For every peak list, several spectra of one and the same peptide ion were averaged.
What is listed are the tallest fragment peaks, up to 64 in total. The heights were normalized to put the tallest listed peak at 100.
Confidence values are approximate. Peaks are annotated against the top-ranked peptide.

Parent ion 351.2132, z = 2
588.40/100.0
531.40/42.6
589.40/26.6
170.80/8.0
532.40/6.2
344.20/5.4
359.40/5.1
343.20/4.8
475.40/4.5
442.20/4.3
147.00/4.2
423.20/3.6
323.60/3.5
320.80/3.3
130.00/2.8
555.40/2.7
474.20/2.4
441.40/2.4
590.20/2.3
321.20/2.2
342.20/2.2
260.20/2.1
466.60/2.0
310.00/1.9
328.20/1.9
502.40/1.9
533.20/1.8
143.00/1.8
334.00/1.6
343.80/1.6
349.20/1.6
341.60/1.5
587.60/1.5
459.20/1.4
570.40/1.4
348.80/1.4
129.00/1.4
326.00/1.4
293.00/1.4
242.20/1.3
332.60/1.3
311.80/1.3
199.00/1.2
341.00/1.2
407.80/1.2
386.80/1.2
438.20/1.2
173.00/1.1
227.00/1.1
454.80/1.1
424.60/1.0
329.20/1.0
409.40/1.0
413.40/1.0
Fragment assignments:
  147.00 y1 +K
  260.20 y2 +L
  359.40 y3 +V
  474.20 y4 +D
  531.40 y5 +G
  588.40 y6 +G
  343.20 b4
  442.20 b5 +V
  555.40 b6 +L
  532.40 y5 13C
  589.40 y6 13C
Likeliest peptide: IGGDVLK
ID confidence: 0.99
Chemical formula: C31H56N8O10
Theoretical neutral mass: 700.4119 Da
Matched intensity: 70%

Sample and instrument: The sample material stems from Danio rerio. The peptide ions were fragmented by CID. MS2 resolution: low (0.5 m/z tolerance).